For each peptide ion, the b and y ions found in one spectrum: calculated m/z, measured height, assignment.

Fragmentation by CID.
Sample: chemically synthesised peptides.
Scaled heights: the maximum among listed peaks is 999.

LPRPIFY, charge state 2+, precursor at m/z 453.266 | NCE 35
182.081 450 y1
211.144 20 b2
289.195 10 b5++
329.150 360 y2
362.729 200 b6++
367.245 80 b3
396.724 240 y6++
539.286 80 y4
577.382 549 b5
695.388 70 y5
724.450 999 b6
792.440 90 y6

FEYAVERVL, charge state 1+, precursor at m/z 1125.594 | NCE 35
387.271 130 y3
440.182 50 b3
511.219 60 b4
516.314 20 y4
610.287 50 b5
615.382 20 y5
686.420 40 y6
739.330 30 b6
849.483 999 y7
895.431 539 b7
978.525 20 y8
994.499 180 b8

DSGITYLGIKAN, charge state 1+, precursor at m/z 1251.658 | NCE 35
445.277 20 y4
502.298 110 y5
615.382 80 y6
637.283 50 b6
750.367 100 b7
778.446 70 y7
807.388 210 b8
879.493 70 y8
920.472 270 b9
992.578 10 y9
1048.567 40 b10
1049.599 50 y10
1119.604 999 b11
1136.631 320 y11

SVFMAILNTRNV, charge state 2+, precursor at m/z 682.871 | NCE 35
232.129 191 y2
334.176 59 b3
388.230 191 y3
450.767 29 y8++
465.217 59 b4
489.278 264 y4
516.287 29 y9++
536.254 955 b5
567.310 323 b10++
589.821 264 y10++
603.321 705 y5
624.332 999 b11++
639.355 103 y11++
649.338 309 b6
716.405 470 y6
762.422 397 b7
829.489 235 y7
876.465 162 b8
900.526 147 y8
977.512 132 b9
1031.567 73 y9
1133.614 852 b10
1178.635 29 y10
1247.656 44 b11

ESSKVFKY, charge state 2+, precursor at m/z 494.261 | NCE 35
182.081 999 y1
310.176 400 y2
386.224 200 y6++
403.724 799 b7++
429.740 599 y7++
457.245 599 y3
556.313 400 y4
678.346 400 b6
771.440 400 y6
806.441 799 b7

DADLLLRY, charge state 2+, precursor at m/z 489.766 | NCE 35
182.081 470 y1
187.071 80 b2
302.098 180 b3
338.182 250 y2
339.221 40 y5++
396.734 40 y6++
399.229 430 b7++
415.182 280 b4
451.266 609 y3
528.266 460 b5
564.350 460 y4
641.350 180 b6
677.434 120 y5
792.461 210 y6
797.452 999 b7

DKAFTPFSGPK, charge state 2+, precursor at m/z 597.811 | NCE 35
244.166 170 y2
301.187 20 y3
315.166 150 b3
388.219 20 y4
462.235 160 b4
476.232 20 b9++
535.287 20 y5
540.298 500 y10++
563.282 110 b5
632.340 420 y6
733.388 519 y7
880.456 869 y8
951.457 999 b9

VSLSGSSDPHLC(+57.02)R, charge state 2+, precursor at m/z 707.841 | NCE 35
335.150 100 y2
387.224 30 b4
399.190 10 y6++
448.234 90 y3
484.228 10 b10++
486.222 30 y8++
514.733 60 y9++
531.277 20 b6
558.249 240 y10++
585.293 40 y4
614.791 360 y11++
618.309 10 b7
658.307 170 y12++
682.345 999 y5
733.336 210 b8
797.372 110 y6
884.404 140 y7
967.448 70 b10
971.436 120 y8
1028.458 220 y9
1080.532 100 b11
1115.490 160 y10
1228.574 20 y11
1240.563 40 b12

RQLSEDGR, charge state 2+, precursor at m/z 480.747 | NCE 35
175.119 10 y1
232.140 739 y2
243.145 30 b4++
285.167 30 b2
347.167 90 y3
365.180 40 b6++
393.691 60 b7++
398.251 70 b3
402.696 210 y7++
563.242 10 y5
614.326 140 b5
676.326 40 y6
729.353 999 b6
786.374 100 b7
804.385 30 y7

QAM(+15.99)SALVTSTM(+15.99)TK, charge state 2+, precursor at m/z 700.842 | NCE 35
248.160 20 y2
342.665 20 y6++
347.138 40 b3
395.196 70 y3
434.170 10 b4
496.244 150 y4
505.208 90 b5
527.776 30 y10++
583.276 390 y5
601.294 729 y11++
618.292 120 b6
636.812 140 y12++
684.323 999 y6
717.360 110 b7
783.392 759 y7
818.408 90 b8
896.476 589 y8
905.440 40 b9
967.513 100 y9
1054.545 190 y10
1201.580 100 y11
1254.570 30 b12

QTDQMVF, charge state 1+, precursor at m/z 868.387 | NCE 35
345.140 60 b3
473.199 70 b4
524.254 20 y4
604.240 240 b5
639.281 20 y5
703.308 999 b6